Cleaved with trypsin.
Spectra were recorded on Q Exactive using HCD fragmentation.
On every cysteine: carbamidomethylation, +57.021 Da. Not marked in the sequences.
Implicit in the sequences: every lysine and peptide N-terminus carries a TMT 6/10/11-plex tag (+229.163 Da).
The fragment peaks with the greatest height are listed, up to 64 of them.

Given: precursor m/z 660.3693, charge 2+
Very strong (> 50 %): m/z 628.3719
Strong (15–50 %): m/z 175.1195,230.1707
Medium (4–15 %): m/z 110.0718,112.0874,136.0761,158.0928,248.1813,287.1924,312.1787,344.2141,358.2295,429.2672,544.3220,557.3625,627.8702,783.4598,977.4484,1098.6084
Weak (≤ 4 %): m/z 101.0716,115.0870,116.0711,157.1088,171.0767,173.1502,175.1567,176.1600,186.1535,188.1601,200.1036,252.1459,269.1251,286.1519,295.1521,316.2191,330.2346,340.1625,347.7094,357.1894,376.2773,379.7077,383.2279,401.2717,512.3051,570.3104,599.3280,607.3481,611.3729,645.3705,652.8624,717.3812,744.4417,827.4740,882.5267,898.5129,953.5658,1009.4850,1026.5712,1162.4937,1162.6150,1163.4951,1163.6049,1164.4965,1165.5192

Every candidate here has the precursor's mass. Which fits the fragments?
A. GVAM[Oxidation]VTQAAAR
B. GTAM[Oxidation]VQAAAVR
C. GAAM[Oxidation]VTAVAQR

Best fit: C
Matched b and y ions by option: 2 for A, 2 for B and 7 for C.

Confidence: 0.99
What each peak is:
  628.3719 parent-CH4SO 2+
  230.1707 cleaved tag
  175.1195 y1
  358.2295 b2
  158.0928 y1-NH3
  783.4598 b7-CH4SO
  429.2672 b3
  112.0874 imm R-NH3
  287.1924 b1
  544.3220 y5
  330.2346 a2
  357.1894 y3-NH3
  512.3051 b4-CH4SO
  286.1519 y2-NH3
  882.5267 b8-CH4SO
  898.5129 y9-CH4SO
  101.0716 imm Q
  827.4740 y8-CH4SO
  611.3729 b5-CH4SO
  401.2717 a3
  953.5658 b9-CH4SO
  645.3705 y6
  744.4417 y7
  157.1088 y1-H2O